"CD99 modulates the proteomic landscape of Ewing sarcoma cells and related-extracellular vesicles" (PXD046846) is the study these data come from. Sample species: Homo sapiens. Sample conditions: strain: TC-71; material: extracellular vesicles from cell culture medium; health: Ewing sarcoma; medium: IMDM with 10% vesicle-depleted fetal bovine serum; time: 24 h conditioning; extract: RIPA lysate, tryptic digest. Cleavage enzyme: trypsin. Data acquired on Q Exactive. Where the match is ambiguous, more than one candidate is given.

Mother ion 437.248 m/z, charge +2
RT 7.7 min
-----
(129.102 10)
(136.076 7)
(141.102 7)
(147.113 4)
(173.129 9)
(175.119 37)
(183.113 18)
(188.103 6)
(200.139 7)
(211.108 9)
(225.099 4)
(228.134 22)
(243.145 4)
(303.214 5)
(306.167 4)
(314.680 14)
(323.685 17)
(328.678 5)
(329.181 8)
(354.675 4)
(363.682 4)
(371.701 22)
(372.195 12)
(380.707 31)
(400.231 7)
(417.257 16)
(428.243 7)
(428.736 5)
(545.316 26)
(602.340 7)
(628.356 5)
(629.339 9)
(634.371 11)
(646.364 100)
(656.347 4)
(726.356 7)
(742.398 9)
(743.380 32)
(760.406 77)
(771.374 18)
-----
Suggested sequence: INTQNKR
Match confidence: 0.99
Other contenders: nothing close
PTMs: none
Formula: C35H64N14O12
Explained intensity: 78%
Precursor neutral mass: 872.481 Da
Specificity: one end was not made by the enzyme
Identified fragments:
175.119,y1
303.214,y2
417.257,y3
545.316,y4
646.364,y5
323.685,y5++
760.406,y6
380.707,y6++
228.134,b2
329.181,b3
400.231,y3-NH3
628.356,y5-H2O
629.339,y5-NH3
314.680,y5-H2O++
742.398,y6-H2O
743.380,y6-NH3
371.701,y6-H2O++
372.195,y6-NH3++
211.108,b2-NH3
200.139,a2
428.243,precursor-H2O++
428.736,precursor-NH3++
243.145,int(NK)